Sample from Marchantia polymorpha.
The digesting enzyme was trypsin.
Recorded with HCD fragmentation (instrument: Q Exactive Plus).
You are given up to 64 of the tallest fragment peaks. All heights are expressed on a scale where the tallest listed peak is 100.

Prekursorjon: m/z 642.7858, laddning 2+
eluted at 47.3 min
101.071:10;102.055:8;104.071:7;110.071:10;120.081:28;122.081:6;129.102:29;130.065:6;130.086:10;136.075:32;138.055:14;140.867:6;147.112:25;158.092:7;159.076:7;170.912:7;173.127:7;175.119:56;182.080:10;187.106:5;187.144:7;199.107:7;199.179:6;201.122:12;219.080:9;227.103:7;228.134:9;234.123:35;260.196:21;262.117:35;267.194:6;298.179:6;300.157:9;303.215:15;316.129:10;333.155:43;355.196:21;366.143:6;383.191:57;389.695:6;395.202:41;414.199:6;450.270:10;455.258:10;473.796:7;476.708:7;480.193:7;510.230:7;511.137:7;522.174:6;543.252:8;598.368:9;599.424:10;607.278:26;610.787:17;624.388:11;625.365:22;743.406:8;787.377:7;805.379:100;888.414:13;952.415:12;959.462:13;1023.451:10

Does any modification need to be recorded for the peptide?
Affirmative: oxidation on M4 and deamidation on N8.

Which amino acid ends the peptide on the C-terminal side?
R = arginine.

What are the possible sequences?
- NFAM[Oxidation]PTPN[Deamidated]GYR [99%]

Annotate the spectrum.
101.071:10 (n/a);102.055:8 (n/a);104.071:7 (n/a);110.071:10 (n/a);120.081:28 (F immonium);122.081:6 (n/a);129.102:29 (n/a);130.065:6 (n/a);130.086:10 (n/a);136.075:32 (Y immonium);138.055:14 (n/a);140.867:6 (n/a);147.112:25 (n/a);158.092:7 (y1-NH3);159.076:7 (n/a);170.912:7 (n/a);173.127:7 (n/a);175.119:56 (y1);182.080:10 (n/a);187.106:5 (n/a);187.144:7 (n/a);199.107:7 (int(PT));199.179:6 (n/a);201.122:12 (n/a);219.080:9 (int(AM[Oxidation]));227.103:7 (n/a);228.134:9 (n/a);234.123:35 (a2);260.196:21 (n/a);262.117:35 (b2);267.194:6 (n/a);298.179:6 (n/a);300.157:9 (n/a);303.215:15 (n/a);316.129:10 (b3-NH3);333.155:43 (b3);355.196:21 (n/a);366.143:6 (n/a);383.191:57 (n/a);389.695:6 (n/a);395.202:41 (y3);414.199:6 (n/a);450.270:10 (n/a);455.258:10 (n/a);473.796:7 (n/a);476.708:7 (y8++);480.193:7 (b4);510.230:7 (y4);511.137:7 (n/a);522.174:6 (n/a);543.252:8 (n/a);598.368:9 (n/a);599.424:10 (n/a);607.278:26 (y5);610.787:17 (precursor-CH4SO++);624.388:11 (n/a);625.365:22 (n/a);743.406:8 (n/a);787.377:7 (y7-H2O);805.379:100 (y7);888.414:13 (y8-CH4SO);952.415:12 (y8);959.462:13 (n/a);1023.451:10 (y9)

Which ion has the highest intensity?
The signal at m/z 805.379 corresponds to y7, namely the last 7 residues (PTPNGYR), charge 1+.

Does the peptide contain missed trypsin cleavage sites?
No missed cleavages.

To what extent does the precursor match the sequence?
m/z (calc) = 642.7875; error = -2.7 ppm.

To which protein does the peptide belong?
acetyl-CoA carboxytransferase (AXG93_223s1210, A0A176W7B8), residues 339 to 349.